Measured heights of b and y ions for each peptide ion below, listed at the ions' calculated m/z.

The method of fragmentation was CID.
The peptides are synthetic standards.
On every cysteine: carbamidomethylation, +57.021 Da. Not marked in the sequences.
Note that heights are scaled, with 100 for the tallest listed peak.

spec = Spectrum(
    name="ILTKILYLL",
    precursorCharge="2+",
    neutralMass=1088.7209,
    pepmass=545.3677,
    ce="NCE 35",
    peakList={227.18: (23, "b(2)"), 245.19: (20, "y(2)"), 285.20: (1, "b(5)^2"), 328.22: (3, "b(3)"), 341.75: (1, "b(6)^2"), 408.25: (57, "y(3)"), 423.28: (8, "b(7)^2"), 432.28: (1, "y(7)^2"), 456.32: (8, "b(4)"), 479.82: (55, "b(8)^2"), 488.83: (3, "y(8)^2"), 521.33: (6, "y(4)"), 569.40: (7, "b(5)"), 634.42: (2, "y(5)"), 682.49: (100, "b(6)"), 762.51: (5, "y(6)"), 845.55: (44, "b(7)"), 863.56: (86, "y(7)"), 958.63: (44, "b(8)"), 976.64: (3, "y(8)")}
)

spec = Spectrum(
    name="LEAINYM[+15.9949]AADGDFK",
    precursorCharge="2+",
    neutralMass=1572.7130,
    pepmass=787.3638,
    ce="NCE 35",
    peakList={243.13: (12, "b(2)"), 294.18: (13, "y(2)"), 314.17: (22, "b(3)"), 362.17: (1, "y(7)^2"), 409.21: (3, "y(3)"), 427.26: (9, "b(4)"), 466.23: (17, "y(4)"), 517.22: (1, "y(9)^2"), 541.30: (5, "b(5)"), 574.24: (10, "y(10)^2"), 581.26: (24, "y(5)"), 630.78: (6, "y(11)^2"), 652.29: (20, "y(6)"), 666.30: (17, "y(12)^2"), 704.36: (8, "b(6)"), 723.33: (35, "y(7)"), 730.82: (4, "y(13)^2"), 851.40: (9, "b(7)"), 870.37: (51, "y(8)"), 922.43: (5, "b(8)"), 993.47: (8, "b(9)"), 1033.43: (49, "y(9)"), 1108.50: (12, "b(10)"), 1147.47: (100, "y(10)"), 1165.52: (2, "b(11)"), 1260.56: (20, "y(11)"), 1280.55: (13, "b(12)"), 1331.59: (25, "y(12)"), 1427.61: (4, "b(13)"), 1460.64: (1, "y(13)")}
)

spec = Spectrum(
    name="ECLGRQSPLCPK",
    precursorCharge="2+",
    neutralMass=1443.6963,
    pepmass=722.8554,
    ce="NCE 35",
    peakList={244.17: (36, "y(2)"), 290.08: (5, "b(2)"), 351.19: (1, "y(6)^2"), 372.68: (4, "b(6)^2"), 403.16: (3, "b(3)"), 404.20: (21, "y(3)"), 415.22: (8, "y(7)^2"), 416.19: (3, "b(7)^2"), 460.19: (2, "b(4)"), 493.27: (7, "y(8)^2"), 517.28: (12, "y(4)"), 521.26: (7, "b(9)^2"), 578.32: (9, "y(10)^2"), 601.28: (9, "b(10)^2"), 614.33: (34, "y(5)"), 616.29: (11, "b(5)"), 658.33: (87, "y(11)^2"), 701.37: (22, "y(6)"), 744.35: (6, "b(6)"), 829.42: (5, "y(7)"), 831.38: (30, "b(7)"), 928.43: (5, "b(8)"), 985.52: (3, "y(8)"), 1041.51: (57, "b(9)"), 1042.55: (26, "y(9)"), 1155.63: (4, "y(10)"), 1201.55: (100, "b(10)"), 1298.60: (4, "b(11)"), 1315.66: (1, "y(11)")}
)

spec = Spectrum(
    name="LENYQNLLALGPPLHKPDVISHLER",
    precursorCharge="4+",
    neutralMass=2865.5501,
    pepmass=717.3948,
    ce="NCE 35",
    peakList={209.13: (1, "y(3)^2"), 214.45: (1, "y(5)^3"), 243.13: (9, "b(2)"), 252.15: (1, "y(6)^3"), 277.66: (1, "y(4)^2"), 285.17: (1, "y(7)^3"), 304.16: (1, "y(2)"), 321.17: (1, "y(5)^2"), 323.51: (1, "y(8)^3"), 355.86: (1, "y(9)^3"), 357.18: (5, "b(3)"), 377.71: (1, "y(6)^2"), 398.56: (1, "y(10)^3"), 417.25: (1, "y(3)"), 427.25: (5, "y(7)^2"), 444.25: (1, "y(11)^3"), 481.94: (1, "y(12)^3"), 514.29: (2, "y(13)^3"), 520.24: (5, "b(4)"), 533.29: (3, "y(9)^2"), 546.64: (51, "y(14)^3"), 554.30: (2, "y(4)"), 565.65: (36, "y(15)^3"), 597.34: (4, "y(10)^2"), 601.34: (2, "b(16)^3"), 603.34: (16, "y(16)^3"), 627.02: (22, "y(17)^3"), 633.69: (4, "b(17)^3"), 641.34: (7, "y(5)"), 648.30: (5, "b(5)"), 664.72: (26, "y(18)^3"), 665.86: (4, "y(11)^2"), 672.03: (4, "b(18)^3"), 702.41: (12, "y(19)^3"), 722.41: (1, "y(12)^2"), 740.43: (23, "y(20)^3"), 742.75: (1, "b(20)^3"), 754.42: (3, "y(6)"), 762.34: (4, "b(6)"), 770.93: (9, "y(13)^2"), 783.11: (38, "y(21)^3"), 817.44: (3, "b(22)^3"), 819.46: (100, "y(14)^2"), 837.45: (31, "b(15)^2"), 837.47: (31, "y(22)^3"), 847.97: (95, "y(15)^2"), 853.49: (3, "y(7)"), 875.43: (86, "b(7)"), 875.48: (86, "y(23)^3"), 898.15: (4, "b(24)^3"), 901.50: (1, "b(16)^2"), 904.51: (32, "y(16)^2"), 940.03: (39, "y(17)^2"), 968.52: (1, "y(8)"), 988.51: (7, "b(8)"), 996.57: (19, "y(18)^2"), 1007.54: (4, "b(18)^2"), 1053.12: (3, "y(19)^2"), 1059.55: (13, "b(9)"), 1065.57: (5, "y(9)"), 1110.14: (4, "y(20)^2"), 1113.62: (1, "b(20)^2"), 1172.63: (3, "b(10)"), 1193.66: (1, "y(10)"), 1225.66: (1, "b(22)^2"), 1229.65: (4, "b(11)"), 1330.72: (1, "y(11)"), 1443.81: (1, "y(12)"), 1540.86: (1, "y(13)")}
)

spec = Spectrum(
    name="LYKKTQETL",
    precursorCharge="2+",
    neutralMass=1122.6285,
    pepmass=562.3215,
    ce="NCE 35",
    peakList={233.15: (15, "y(2)"), 267.18: (1, "b(4)^2"), 277.15: (16, "b(2)"), 360.20: (2, "y(6)^2"), 362.19: (2, "y(3)"), 381.73: (3, "b(6)^2"), 405.25: (5, "b(3)"), 424.25: (40, "y(7)^2"), 446.25: (5, "b(7)^2"), 490.25: (8, "y(4)"), 496.77: (84, "b(8)^2"), 505.78: (100, "y(8)^2"), 533.34: (14, "b(4)"), 591.30: (4, "y(5)"), 634.39: (8, "b(5)"), 719.39: (56, "y(6)"), 762.45: (14, "b(6)"), 847.49: (92, "y(7)"), 891.49: (23, "b(7)"), 992.54: (6, "b(8)"), 1010.55: (7, "y(8)")}
)

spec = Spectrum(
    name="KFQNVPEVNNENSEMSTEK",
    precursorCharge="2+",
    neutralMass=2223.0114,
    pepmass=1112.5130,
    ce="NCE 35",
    peakList={377.20: (1, "y(3)"), 404.23: (2, "b(3)"), 464.24: (4, "y(4)"), 518.27: (1, "b(4)"), 527.72: (1, "y(9)^2"), 595.28: (5, "y(5)"), 617.34: (28, "b(5)"), 650.32: (1, "b(11)^2"), 691.30: (1, "y(12)^2"), 707.34: (1, "b(12)^2"), 714.39: (1, "b(6)"), 724.32: (2, "y(6)"), 804.35: (5, "y(14)^2"), 811.35: (5, "y(7)"), 815.38: (2, "b(14)^2"), 843.44: (6, "b(7)"), 853.88: (1, "y(15)^2"), 924.42: (1, "b(16)^2"), 925.39: (10, "y(8)"), 942.50: (11, "b(8)"), 974.93: (1, "y(17)^2"), 974.94: (1, "b(17)^2"), 1039.46: (5, "b(18)^2"), 1048.47: (6, "y(18)^2"), 1054.44: (4, "y(9)"), 1056.55: (4, "b(9)"), 1168.48: (6, "y(10)"), 1170.59: (3, "b(10)"), 1282.52: (19, "y(11)"), 1299.63: (5, "b(11)"), 1381.59: (10, "y(12)"), 1413.68: (2, "b(12)"), 1500.71: (2, "b(13)"), 1510.63: (3, "y(13)"), 1607.69: (100, "y(14)"), 1629.75: (4, "b(14)"), 1706.75: (5, "y(15)"), 1760.79: (2, "b(15)"), 1820.80: (4, "y(16)"), 1847.82: (1, "b(16)"), 1948.86: (1, "y(17)"), 1948.87: (1, "b(17)")}
)

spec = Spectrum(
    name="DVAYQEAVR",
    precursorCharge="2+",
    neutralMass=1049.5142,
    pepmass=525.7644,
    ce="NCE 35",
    peakList={175.12: (8, "y(1)"), 215.10: (37, "b(2)"), 237.64: (1, "y(4)^2"), 274.19: (10, "y(2)"), 286.14: (27, "b(3)"), 301.67: (2, "y(5)^2"), 345.22: (9, "y(3)"), 383.20: (5, "y(6)^2"), 418.72: (38, "y(7)^2"), 449.20: (20, "b(4)"), 468.25: (3, "y(8)^2"), 474.27: (22, "y(4)"), 577.26: (9, "b(5)"), 602.33: (54, "y(5)"), 706.30: (6, "b(6)"), 765.39: (60, "y(6)"), 777.34: (10, "b(7)"), 836.43: (100, "y(7)"), 876.41: (17, "b(8)"), 935.49: (1, "y(8)")}
)

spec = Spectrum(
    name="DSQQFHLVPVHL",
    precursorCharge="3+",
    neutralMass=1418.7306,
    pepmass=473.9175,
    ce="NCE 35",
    peakList={132.10: (1, "y(1)"), 203.07: (7, "b(2)"), 233.14: (5, "y(4)^2"), 269.16: (4, "y(2)"), 331.12: (3, "b(3)"), 339.22: (2, "y(6)^2"), 368.23: (2, "y(3)"), 407.75: (11, "y(7)^2"), 459.18: (5, "b(4)"), 465.28: (61, "y(4)"), 478.24: (1, "b(8)^2"), 481.28: (28, "y(8)^2"), 526.76: (1, "b(9)^2"), 545.31: (35, "y(9)^2"), 564.35: (5, "y(5)"), 576.30: (1, "b(10)^2"), 606.25: (2, "b(5)"), 609.34: (37, "y(10)^2"), 644.83: (100, "b(11)^2"), 652.86: (2, "y(11)^2"), 677.43: (5, "y(6)"), 743.31: (1, "b(6)"), 814.49: (1, "y(7)"), 856.39: (2, "b(7)"), 955.46: (1, "b(8)"), 961.56: (1, "y(8)"), 1151.58: (1, "b(10)")}
)

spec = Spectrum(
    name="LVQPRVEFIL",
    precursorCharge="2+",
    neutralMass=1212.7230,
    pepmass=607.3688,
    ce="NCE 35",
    peakList={213.16: (6, "b(2)"), 245.19: (6, "y(2)"), 297.69: (1, "b(5)^2"), 341.22: (11, "b(3)"), 347.22: (1, "b(6)^2"), 392.25: (2, "y(3)"), 411.75: (1, "b(7)^2"), 438.27: (1, "b(4)"), 485.28: (22, "b(8)^2"), 501.29: (19, "y(8)^2"), 521.30: (2, "y(4)"), 541.82: (100, "b(9)^2"), 550.83: (4, "y(9)^2"), 594.37: (1, "b(5)"), 620.37: (1, "y(5)"), 693.44: (3, "b(6)"), 776.47: (1, "y(6)"), 822.48: (7, "b(7)"), 873.52: (29, "y(7)"), 969.55: (27, "b(8)"), 1001.58: (14, "y(8)"), 1082.64: (10, "b(9)"), 1100.65: (1, "y(9)")}
)